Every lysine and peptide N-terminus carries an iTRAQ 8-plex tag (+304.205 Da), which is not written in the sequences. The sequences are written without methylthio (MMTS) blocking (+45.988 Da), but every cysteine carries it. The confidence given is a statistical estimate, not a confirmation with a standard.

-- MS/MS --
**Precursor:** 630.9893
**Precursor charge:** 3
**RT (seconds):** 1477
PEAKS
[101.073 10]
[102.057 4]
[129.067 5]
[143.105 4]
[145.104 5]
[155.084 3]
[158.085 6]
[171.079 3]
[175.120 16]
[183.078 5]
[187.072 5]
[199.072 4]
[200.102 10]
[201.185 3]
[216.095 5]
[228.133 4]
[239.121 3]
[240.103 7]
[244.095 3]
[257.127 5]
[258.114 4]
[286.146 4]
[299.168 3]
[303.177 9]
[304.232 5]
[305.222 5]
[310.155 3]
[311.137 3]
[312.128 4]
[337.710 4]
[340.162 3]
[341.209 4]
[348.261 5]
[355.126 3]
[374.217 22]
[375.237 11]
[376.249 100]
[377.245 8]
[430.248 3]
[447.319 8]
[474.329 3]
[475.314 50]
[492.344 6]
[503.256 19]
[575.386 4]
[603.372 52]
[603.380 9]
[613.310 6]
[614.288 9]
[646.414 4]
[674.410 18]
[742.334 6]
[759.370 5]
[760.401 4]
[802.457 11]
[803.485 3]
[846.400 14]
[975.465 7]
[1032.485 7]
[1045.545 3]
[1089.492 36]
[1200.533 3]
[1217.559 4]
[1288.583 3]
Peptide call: AVQAQGGESQQEAQR
Conf.: almost certain, 99%
Theoretical neutral mass: 1889.9498 Da
Intensity explained: 67%
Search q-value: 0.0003
Organism: Homo sapiens
Precursor neutral mass: 1889.946 Da
Residues the ladder does not order: none
What each peak is: y1 = 175.120; y2 = 303.177; y3 = 374.217; y4 = 503.256; y6 = 759.370; y7 = 846.400; y8 = 975.465; y9 = 1032.485; y10 = 1089.492; y11 = 1217.559; y12 = 1288.583; b1 = 376.249; b2 = 475.314; b3 = 603.380; b4 = 674.410; b5 = 802.457; b8 = 1045.545; y2-NH3 = 286.146; y5-H2O = 613.310; y5-NH3 = 614.288; y6-NH3 = 742.334; y11-NH3 = 1200.533; a1 = 348.261; a2 = 447.319; a3 = 575.386; a4 = 646.414; internal-GE = 187.072; internal-QA = 200.102; internal-VQ = 228.133; internal-VQA = 299.168

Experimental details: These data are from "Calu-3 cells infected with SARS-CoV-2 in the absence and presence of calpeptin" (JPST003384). Organism: Homo sapiens. Digestion was done with trypsin. The instrument used was TripleTOF 5600.